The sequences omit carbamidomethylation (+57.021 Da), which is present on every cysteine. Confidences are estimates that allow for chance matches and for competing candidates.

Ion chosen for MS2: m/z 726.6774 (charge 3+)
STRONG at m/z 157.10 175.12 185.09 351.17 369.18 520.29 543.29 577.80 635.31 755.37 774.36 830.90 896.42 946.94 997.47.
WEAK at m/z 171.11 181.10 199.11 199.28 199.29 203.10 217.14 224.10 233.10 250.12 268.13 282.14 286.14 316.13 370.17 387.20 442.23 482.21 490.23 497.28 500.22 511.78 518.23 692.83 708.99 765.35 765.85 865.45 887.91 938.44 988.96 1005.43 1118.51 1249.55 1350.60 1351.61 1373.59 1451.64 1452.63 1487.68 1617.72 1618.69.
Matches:
#1 SPTTMIYDDDKRPDGVPDR	99%
Mods: none | Elemental formula: C91H144N26O34S | Error: +2.1 ppm | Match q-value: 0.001 | Measured neutral mass: 2177.010 Da
Matched peaks: y1 175.12 | y3 387.20 | y5 543.29 | y7 755.37 | y9²⁺ 520.29 | y10²⁺ 577.80 | y11²⁺ 635.31 | y12²⁺ 692.83 | y13²⁺ 774.36 | y14²⁺ 830.90 | y16²⁺ 946.94 | y17²⁺ 997.47 | b2 185.09 | b3 286.14 | b5 518.23 | b16²⁺ 896.42 | y3-NH3 370.17 | y13-H2O²⁺ 765.35 | y13-NH3²⁺ 765.85 | y16-NH3²⁺ 938.44 | y17-NH3²⁺ 988.96 | b3-H2O 268.13 | b4-H2O 369.18 | b5-H2O 500.22 | b11-H2O 1249.55 | b14-H2O 1617.72 | b14-NH3 1618.69 | a2 157.10 | a5 490.23 | int. PT-CO 171.11 | int. PT-H2O 181.10 | int. PT 199.11 | int. TT 203.10 | int. TM 233.10 | int. DKRP 497.28

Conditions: Source organism: Rattus norvegicus. Recorded for this sample: method: nanoLC-MS/MS, data-dependent acquisition, label-free. enzyme=trypsin.